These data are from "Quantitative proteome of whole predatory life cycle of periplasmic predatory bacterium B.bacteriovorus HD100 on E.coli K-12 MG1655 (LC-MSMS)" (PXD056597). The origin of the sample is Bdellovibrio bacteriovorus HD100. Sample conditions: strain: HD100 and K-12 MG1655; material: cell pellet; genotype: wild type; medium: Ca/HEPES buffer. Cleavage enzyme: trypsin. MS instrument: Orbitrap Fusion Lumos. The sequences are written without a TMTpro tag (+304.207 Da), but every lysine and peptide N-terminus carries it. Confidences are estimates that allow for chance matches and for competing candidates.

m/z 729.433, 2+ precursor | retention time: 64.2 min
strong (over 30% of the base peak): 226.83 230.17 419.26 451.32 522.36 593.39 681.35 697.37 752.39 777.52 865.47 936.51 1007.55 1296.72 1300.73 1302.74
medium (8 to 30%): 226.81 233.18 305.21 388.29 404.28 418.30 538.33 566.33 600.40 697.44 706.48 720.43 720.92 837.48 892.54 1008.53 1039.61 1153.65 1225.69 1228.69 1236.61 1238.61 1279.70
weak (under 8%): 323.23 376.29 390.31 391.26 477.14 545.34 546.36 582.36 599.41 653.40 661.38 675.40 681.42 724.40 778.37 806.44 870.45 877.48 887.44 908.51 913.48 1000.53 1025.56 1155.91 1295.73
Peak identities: [(451.32, "y(1) +K"), (522.36, "y(2) +A"), (593.39, "y(3) +A"), (706.48, "y(4) +L"), (777.52, "y(5) +A"), (892.54, "y(6) +D"), (1039.61, "y(7) +F"), (419.26, "b(1) +N"), (566.33, "b(2) +F"), (681.35, "b(3) +D"), (752.39, "b(4) +A"), (865.47, "b(5) +L"), (936.51, "b(6) +A"), (1007.55, "b(7) +A"), (391.26, "a(1)"), (538.33, "a(2)"), (724.40, "a(4)"), (837.48, "a(5)"), (908.51, "a(6)"), (720.43, "precursor-H2O 2+"), (720.92, "precursor-NH3 2+"), (305.21, "cleaved tag")]
First choice: NFDALAAK (prob. 99%)
Modifications: only the fixed ones
Molecular formula: C54[13C]14H110N12[15N]4O18
Calculated monoisotopic mass: 1456.8535 Da
Backbone bonds with an ion: 7 of 7
From protein: peptidylprolyl isomerase (ppiC, Q6MRQ6)
Location: 58-65
Stretches of unproven order: none
Likely interfering peptide: LQEMAMK/2 at m/z 729.92, with b(2) 546.36, y(2) 582.36, y(3) 653.40, b(4) 806.44, b(5) 877.48, y(5) 913.48